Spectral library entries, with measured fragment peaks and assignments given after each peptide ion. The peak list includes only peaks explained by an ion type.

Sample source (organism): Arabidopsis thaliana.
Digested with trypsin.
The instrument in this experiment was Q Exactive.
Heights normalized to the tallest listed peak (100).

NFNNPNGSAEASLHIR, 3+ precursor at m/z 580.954
120.082 100.0 <imm F>
131.082 12.9 <internal SA-CO>
158.093 6.6 <y(1)-NH3+>
159.077 12.4 <internal SA>
173.129 12.1 <internal SL-CO>
175.120 52.1 <y(1)+>
184.108 5.4 <internal NP-CO>
201.124 10.7 <internal SL>
212.104 32.0 <internal NP>
229.094 12.9 <internal NN>
234.125 100.0 <a(2)+>
245.093 23.6 <b(2)-NH3+>
262.119 46.8 <b(2)+>
269.126 25.5 <internal PNG>
288.205 32.4 <y(2)+>
358.151 5.6 <b(3)-H2O+>
359.136 6.5 <b(3)-NH3+>
376.160 16.8 <b(3)+>
413.233 6.8 <y(7)++>
425.264 44.6 <y(3)+>
490.203 4.8 <b(4)+>
492.275 6.3 <y(9)++>
538.345 18.5 <y(4)+>
617.322 18.0 <y(12)-H2O++>
617.819 23.7 <y(12)-NH3++>
625.384 56.8 <y(5)+>
626.318 55.0 <y(12)++>
678.399 5.1 <y(6)-H2O+>
683.339 5.5 <y(13)++>
696.419 71.4 <y(6)+>
807.440 5.7 <y(7)-H2O+>
825.464 58.3 <y(7)+>
896.499 58.1 <y(8)+>
983.537 22.8 <y(9)+>
1040.558 55.7 <y(10)+>
1137.562 12.9 <y(11)-NH3+>
1154.597 33.2 <y(11)+>
1251.637 18.9 <y(12)+>
Conf.: 0.99

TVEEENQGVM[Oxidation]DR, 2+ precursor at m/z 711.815
158.093 1.5 <y(1)-NH3+>
173.129 100.0 <a(2)+>
175.120 22.9 <y(1)+>
183.114 2.1 <b(2)-H2O+>
201.124 35.3 <b(2)+>
226.084 1.4 <internal EN-H2O>
229.120 4.8 <internal VE>
231.100 5.0 <internal EE-CO>
241.083 13.1 <internal EE-H2O>
243.110 1.9 <internal NQ>
244.095 1.9 <internal EN>
259.094 11.0 <internal EE>
290.147 8.5 <y(2)+>
312.156 1.9 <b(3)-H2O+>
330.168 8.8 <b(3)+>
370.125 2.6 <internal EEE-H2O>
373.186 5.8 <y(3)-CH4SO+>
388.137 4.4 <internal EEE>
437.182 18.5 <y(3)+>
459.208 4.5 <b(4)+>
529.277 12.5 <y(5)-CH4SO+>
536.256 2.7 <y(4)+>
588.249 1.4 <b(5)+>
593.273 30.9 <y(5)+>
657.334 7.2 <y(6)-CH4SO+>
704.306 4.8 <y(6)-NH3+>
721.330 9.7 <y(6)+>
771.380 13.6 <y(7)-CH4SO+>
835.377 17.3 <y(7)+>
900.419 9.3 <y(8)-CH4SO+>
947.396 2.3 <y(8)-NH3+>
964.420 14.5 <y(8)+>
1029.467 12.9 <y(9)-CH4SO+>
1093.459 14.8 <y(9)+>
1158.507 23.8 <y(10)-CH4SO+>
1204.487 4.9 <y(10)-H2O+>
1205.475 5.6 <y(10)-NH3+>
1222.506 22.0 <y(10)+>
Conf.: 0.99

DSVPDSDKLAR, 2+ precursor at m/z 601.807
158.093 2.3 <y(1)-NH3+>
175.072 7.3 <a(2)+>
175.120 20.1 <y(1)+>
185.056 4.1 <b(2)-H2O+>
185.093 6.8 <internal PD-CO>
203.067 16.7 <b(2)+>
213.088 4.8 <internal PD>
242.186 1.4 <internal KL>
246.157 5.1 <y(2)+>
274.138 2.3 <a(3)+>
284.125 9.4 <b(3)-H2O+>
345.202 2.4 <y(6)++>
359.243 1.8 <y(3)+>
402.717 4.9 <y(7)++>
415.147 4.4 <internal PDSD>
442.236 4.6 <y(8)-H2O++>
442.735 4.7 <y(8)-NH3++>
451.243 65.9 <y(8)++>
487.337 15.5 <y(4)+>
500.774 2.4 <y(9)++>
543.242 1.9 <internal PDSDK>
656.329 1.6 <internal PDSDKL>
689.397 21.5 <y(6)+>
804.428 18.6 <y(7)+>
844.376 1.7 <b(8)+>
901.479 100.0 <y(8)+>
Conf.: 0.99

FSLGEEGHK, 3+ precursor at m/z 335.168
120.082 100.0 <imm F>
129.103 3.3 <y(1)-H2O+>
130.087 2.9 <y(1)-NH3+>
147.114 2.6 <y(1)+>
159.078 1.9 <internal GE-CO>
171.114 1.8 <internal LG>
173.130 54.6 <internal SL-CO>
183.114 1.2 <internal SL-H2O>
187.072 3.0 <internal GE>
195.089 6.0 <internal GH>
201.124 6.4 <internal SL>
207.114 9.0 <a(2)+>
235.110 2.9 <b(2)+>
266.163 4.4 <y(2)-H2O+>
284.173 4.9 <y(2)+>
291.140 2.4 <y(5)-H2O++>
306.120 1.2 <internal EGH-H2O>
324.130 3.8 <internal EGH>
328.656 2.3 <y(6)++>
341.194 7.8 <y(3)+>
385.197 2.2 <y(7)++>
452.228 3.2 <y(4)-H2O+>
470.239 7.0 <y(4)+>
581.272 2.4 <y(5)-H2O+>
599.286 3.2 <y(5)+>
638.294 8.5 <y(6)-H2O+>
656.303 37.5 <y(6)+>
Conf.: 0.99